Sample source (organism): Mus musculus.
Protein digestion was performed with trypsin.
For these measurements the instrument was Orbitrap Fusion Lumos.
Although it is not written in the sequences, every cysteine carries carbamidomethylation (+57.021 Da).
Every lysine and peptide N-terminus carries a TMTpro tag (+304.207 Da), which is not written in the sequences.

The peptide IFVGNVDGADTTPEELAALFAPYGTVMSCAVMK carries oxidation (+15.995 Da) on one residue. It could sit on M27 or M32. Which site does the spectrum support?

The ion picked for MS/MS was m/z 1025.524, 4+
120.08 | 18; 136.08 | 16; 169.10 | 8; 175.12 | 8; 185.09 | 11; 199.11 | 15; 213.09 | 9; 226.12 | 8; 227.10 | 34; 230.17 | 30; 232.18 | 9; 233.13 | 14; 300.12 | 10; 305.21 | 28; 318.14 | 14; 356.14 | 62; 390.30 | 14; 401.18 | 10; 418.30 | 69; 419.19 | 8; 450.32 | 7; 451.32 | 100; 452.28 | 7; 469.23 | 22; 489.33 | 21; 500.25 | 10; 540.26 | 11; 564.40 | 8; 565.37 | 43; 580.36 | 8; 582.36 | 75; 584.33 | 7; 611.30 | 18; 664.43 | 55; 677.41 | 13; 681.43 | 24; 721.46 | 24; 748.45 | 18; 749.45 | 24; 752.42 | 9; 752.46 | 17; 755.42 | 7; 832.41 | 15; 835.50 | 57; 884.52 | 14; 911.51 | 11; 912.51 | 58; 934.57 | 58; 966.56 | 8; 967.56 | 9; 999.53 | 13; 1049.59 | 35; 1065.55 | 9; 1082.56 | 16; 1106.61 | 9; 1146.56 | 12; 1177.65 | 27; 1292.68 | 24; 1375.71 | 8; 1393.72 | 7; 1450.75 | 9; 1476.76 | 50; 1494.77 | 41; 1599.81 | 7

There is a fit between y2 at 582.36, y3 at 681.43 and y4 at 752.46 and M27, and none between y2 at 582.36, y3 at 681.43 and y4 at 752.46 and M32. M27 carries the modification: IFVGNVDGADTTPEELAALFAPYGTVM[Oxidation]SCAVMK.

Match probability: 0.99
Ions assigned: imm(F) (120.08), imm(Y) (136.08), internal-AP (169.10), internal-TP (199.11), internal-PE (227.10), tag ion (305.21), internal-PYG (318.14), internal-PEE (356.14), a1 (390.30), b1 (418.30), internal-PYGT (419.19), y1 (451.32), internal-PEEL (469.23), internal-PEELA (540.26), b2 (565.37), y2 (582.36), internal-PEELAA (611.30), b3 (664.43), y3 (681.43), b4 (721.46), y4 (752.46), y12^2 (832.41), b5 (835.50), b6 (934.57), y6 (999.53), b7 (1049.59), y7-CH4SO (1082.56), b8 (1106.61), y7 (1146.56), b9 (1177.65), b10 (1292.68), b11-H2O (1375.71), b11 (1393.72), b12-H2O (1476.76), b12 (1494.77), y12-CH4SO (1599.81)